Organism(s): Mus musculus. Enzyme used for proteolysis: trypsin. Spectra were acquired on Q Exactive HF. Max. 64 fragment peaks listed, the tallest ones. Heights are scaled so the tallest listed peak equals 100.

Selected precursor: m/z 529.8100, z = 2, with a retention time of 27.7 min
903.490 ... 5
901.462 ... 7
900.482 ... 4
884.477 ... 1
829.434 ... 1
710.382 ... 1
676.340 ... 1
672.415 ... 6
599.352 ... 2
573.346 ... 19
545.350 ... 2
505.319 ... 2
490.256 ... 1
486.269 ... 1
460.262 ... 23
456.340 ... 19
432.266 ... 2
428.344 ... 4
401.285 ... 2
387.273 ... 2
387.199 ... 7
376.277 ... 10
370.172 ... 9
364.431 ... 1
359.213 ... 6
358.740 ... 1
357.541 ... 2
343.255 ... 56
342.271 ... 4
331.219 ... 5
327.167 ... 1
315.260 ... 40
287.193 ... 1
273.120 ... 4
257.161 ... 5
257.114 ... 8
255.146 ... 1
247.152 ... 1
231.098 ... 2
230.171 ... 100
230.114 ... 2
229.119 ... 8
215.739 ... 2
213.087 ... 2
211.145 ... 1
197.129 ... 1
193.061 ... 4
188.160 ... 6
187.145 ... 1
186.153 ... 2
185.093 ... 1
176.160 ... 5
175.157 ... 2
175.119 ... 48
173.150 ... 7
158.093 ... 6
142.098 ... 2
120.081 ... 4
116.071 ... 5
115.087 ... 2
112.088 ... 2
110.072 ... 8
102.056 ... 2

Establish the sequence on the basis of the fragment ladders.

Precursor (2+) at m/z 529.8100: neutral mass 1057.605 Da.

For the y series, read from the C-terminus and start from water plus a proton (19.018):
y1 175.119: +156.101 = R
y3 387.199: +212.080 = a gap that could be D + P
y4 486.269: +99.070 = V
y5 599.352: +113.083 = L/I
From: last y ion; to: whole peptide (MH+); difference: 459.26 = a gap that could be E + T, or M + V, after taking off the terminal +229.16

With a proton (1.007) as the starting point, the b ladder from the N-terminus reads:
b1 331.219: +330.212 = T with the terminal +229.16
b2 460.262: +129.043 = E
b3 573.346: +113.084 = L/I
b4 672.415: +99.069 = V
Delta (MH+ - H2O - last b): 368.19 = an unresolved gap

Result: (+229.16)-TELV{212.080}R, incomplete where a mass is shown. Any L could be I.

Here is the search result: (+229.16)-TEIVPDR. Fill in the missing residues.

PD accounts for the 212.080 gap (calc. 212.080).
The peptide's calculated mass is 1057.597 Da.

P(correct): 0.99
Explained peaks:
102.056,imm. E
112.088,imm. R-NH3
158.093,y1-NH3
175.119,y1
230.171,intact tag
273.120,y2-NH3
331.219,b1
370.172,y3-NH3
387.199,y3
432.266,a2
460.262,b2
486.269,y4
545.350,a3
573.346,b3
599.352,y5
672.415,b4
710.382,y6-H2O